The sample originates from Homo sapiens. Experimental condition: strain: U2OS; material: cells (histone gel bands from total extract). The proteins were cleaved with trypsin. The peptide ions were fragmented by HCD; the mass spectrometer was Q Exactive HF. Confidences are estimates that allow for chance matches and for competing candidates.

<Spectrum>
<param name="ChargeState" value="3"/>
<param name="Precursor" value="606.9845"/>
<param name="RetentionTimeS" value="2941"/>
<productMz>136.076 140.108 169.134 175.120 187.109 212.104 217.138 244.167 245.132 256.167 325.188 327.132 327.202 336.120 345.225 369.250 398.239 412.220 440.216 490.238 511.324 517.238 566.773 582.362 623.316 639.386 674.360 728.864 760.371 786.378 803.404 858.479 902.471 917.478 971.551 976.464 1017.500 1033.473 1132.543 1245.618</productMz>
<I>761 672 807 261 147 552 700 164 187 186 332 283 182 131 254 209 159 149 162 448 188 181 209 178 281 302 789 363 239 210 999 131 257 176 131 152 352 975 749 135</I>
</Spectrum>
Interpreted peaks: y1 = 175.120 | y4 = 490.238 | y5 = 674.360 | y6 = 803.404 | y7 = 902.471 | y8 = 1017.500 | b2 = 256.167 | b3 = 369.250 | b5 = 511.324 | b6 = 582.362 | b7 = 639.386 | b9 = 917.478 | y6-NH3 = 786.378 | int(ALAA) = 327.202 | int(GYD) = 336.120 | immonium Y = 136.076
Rank 1: K[Propionyl]ALAAAGYDVEK[Propionyl]NNSR
Assignment confidence: more likely than not
Other candidates: [Propionyl]-KALAAAGYDVEK[Propionyl]NNSR (less likely)